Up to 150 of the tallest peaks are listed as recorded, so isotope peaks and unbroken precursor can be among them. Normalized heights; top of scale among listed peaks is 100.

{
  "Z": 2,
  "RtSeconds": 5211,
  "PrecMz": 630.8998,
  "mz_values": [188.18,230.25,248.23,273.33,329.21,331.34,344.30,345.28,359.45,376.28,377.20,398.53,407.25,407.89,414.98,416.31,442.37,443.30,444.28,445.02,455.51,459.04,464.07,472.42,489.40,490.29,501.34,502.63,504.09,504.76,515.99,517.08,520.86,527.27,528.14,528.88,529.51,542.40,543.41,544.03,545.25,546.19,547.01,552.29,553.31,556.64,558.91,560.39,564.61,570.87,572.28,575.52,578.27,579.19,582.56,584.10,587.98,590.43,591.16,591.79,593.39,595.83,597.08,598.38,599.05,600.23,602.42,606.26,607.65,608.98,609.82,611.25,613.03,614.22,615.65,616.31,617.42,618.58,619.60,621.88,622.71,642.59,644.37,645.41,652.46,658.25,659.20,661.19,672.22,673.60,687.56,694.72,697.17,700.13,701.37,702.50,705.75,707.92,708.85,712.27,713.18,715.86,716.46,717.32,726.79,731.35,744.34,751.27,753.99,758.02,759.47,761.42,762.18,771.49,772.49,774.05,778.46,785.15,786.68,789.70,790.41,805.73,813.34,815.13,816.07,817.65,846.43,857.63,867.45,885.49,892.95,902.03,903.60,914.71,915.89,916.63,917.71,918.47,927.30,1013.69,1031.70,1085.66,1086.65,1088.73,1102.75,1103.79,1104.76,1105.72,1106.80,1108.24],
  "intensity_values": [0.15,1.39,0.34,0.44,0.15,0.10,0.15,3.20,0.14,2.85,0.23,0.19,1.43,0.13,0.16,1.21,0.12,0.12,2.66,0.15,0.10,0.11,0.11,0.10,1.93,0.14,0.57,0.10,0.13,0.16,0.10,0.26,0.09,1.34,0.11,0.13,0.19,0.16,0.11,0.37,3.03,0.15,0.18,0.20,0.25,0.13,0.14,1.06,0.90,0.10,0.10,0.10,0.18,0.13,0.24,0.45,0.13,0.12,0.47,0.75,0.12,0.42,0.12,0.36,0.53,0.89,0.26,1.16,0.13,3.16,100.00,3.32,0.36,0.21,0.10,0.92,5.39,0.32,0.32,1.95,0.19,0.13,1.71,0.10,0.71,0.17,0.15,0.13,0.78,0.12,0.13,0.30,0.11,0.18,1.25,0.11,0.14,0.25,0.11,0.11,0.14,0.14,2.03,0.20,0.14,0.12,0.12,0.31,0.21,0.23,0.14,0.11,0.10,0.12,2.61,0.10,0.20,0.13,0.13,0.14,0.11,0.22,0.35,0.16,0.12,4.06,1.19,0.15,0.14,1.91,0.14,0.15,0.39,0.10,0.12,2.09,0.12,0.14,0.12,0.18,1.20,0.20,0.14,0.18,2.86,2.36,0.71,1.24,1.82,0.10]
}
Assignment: [TMT6plex]-DVTVGALK[TMT6plex] (confident)
Chemical formula: C51[13C]8H103N11[15N]2O16 | Mass error: -0.3 ppm | Backbone bonds with an ion: 6 of 7 | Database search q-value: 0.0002 | Protein's organism: Paratrimastix pyriformis | Neutral mass: 1259.785 Da | Stretches of unproven order: G5-A6
Peak assignments: b1 = 345.28 | y1 = 376.28 | y1 iso1 = 377.20 | b2 = 444.28 | b3 = 545.25 | b3 iso1 = 546.19 | y4 = 617.42 | y4 iso1 = 618.58 | y5 = 716.46 | y5 iso1 = 717.32 | b6 = 772.49 | y6 = 817.65 | y7 = 916.63 | y7 iso1 = 917.71

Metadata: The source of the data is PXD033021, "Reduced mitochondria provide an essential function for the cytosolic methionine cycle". Sample: Paratrimastix pyriformis. Conditions of this sample: material: cells; tmt channels: differential centrifugation subcellular fractions (LOPIT). Digestion of the proteins employed trypsin. Mass spectrometer Orbitrap Fusion, fragmentation CID. MS2 resolution: low (0.5 m/z tolerance).